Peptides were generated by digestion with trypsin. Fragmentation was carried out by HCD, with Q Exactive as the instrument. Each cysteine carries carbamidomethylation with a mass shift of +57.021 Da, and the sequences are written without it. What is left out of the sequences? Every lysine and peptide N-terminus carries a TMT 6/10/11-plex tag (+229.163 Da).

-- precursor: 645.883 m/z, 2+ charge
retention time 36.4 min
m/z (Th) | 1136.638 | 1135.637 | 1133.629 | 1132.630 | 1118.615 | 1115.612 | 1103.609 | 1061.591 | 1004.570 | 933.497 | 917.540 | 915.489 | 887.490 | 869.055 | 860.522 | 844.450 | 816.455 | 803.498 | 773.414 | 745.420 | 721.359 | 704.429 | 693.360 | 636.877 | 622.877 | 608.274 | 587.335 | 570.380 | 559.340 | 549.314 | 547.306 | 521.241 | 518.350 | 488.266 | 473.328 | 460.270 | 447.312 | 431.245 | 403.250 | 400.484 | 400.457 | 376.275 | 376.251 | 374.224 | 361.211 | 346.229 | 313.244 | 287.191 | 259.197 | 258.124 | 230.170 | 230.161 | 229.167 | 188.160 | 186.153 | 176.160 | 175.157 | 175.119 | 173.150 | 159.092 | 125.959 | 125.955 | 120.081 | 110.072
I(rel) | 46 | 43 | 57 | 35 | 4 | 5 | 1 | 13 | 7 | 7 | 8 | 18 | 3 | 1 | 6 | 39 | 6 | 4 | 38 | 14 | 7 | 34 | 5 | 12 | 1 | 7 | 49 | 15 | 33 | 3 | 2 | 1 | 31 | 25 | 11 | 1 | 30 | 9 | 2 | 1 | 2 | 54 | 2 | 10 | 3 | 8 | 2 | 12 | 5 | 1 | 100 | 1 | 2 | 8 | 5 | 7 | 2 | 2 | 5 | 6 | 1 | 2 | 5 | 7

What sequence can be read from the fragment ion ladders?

The precursor m/z of 645.883 at charge 2+ translates to a neutral mass of 1289.751 Da.

We read the y series from the C-terminus, starting from water plus a proton (19.018):
y1 376.275: +357.257 = K(+229.16)
y2 447.312: +71.037 = A
y3 518.350: +71.038 = A
y4 704.429: +186.079 = W
y5 803.498: +99.069 = V
y6 860.522: +57.024 = G
y7 917.540: +57.018 = G
y8 1004.570: +87.030 = S
The gap from the last y ion to the whole peptide (MH+) is 286.19, which corresponds to G with the terminal +229.16

Start at 1.007 (a proton) and follow the b series from the N-terminus:
b1 287.191: +286.184 = G with the terminal +229.16
b2 374.224: +87.033 = S
b3 431.245: +57.021 = G
b4 488.266: +57.021 = G
b5 587.335: +99.069 = V
b6 773.414: +186.079 = W
b7 844.450: +71.036 = A
b8 915.489: +71.039 = A
Gap from the last b ion to MH+ - H2O: 357.26 = K(+229.16)

Answer: the peptide is GSGGVWAAK, with calculated mass 1289.750 Da.

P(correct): 99%
What each peak is: 230.170 (cleaved tag), 376.275 (y1), 587.335 (b5), 844.450 (b7), 773.414 (b6), 704.429 (y4), 559.340 (a5), 518.350 (y3), 447.312 (y2), 488.266 (b4), 915.489 (b8), 745.420 (a6), 287.191 (b1), 636.877 (precursor-H2O(2+)), 374.224 (b2), 431.245 (b3), 917.540 (y7), 346.229 (a2), 1004.570 (y8), 816.455 (a7), 159.092 (Imm-W), 860.522 (y6), 259.197 (a1), 803.498 (y5), 887.490 (a8), 403.250 (a3), 258.124 (WA internal), 460.270 (a4)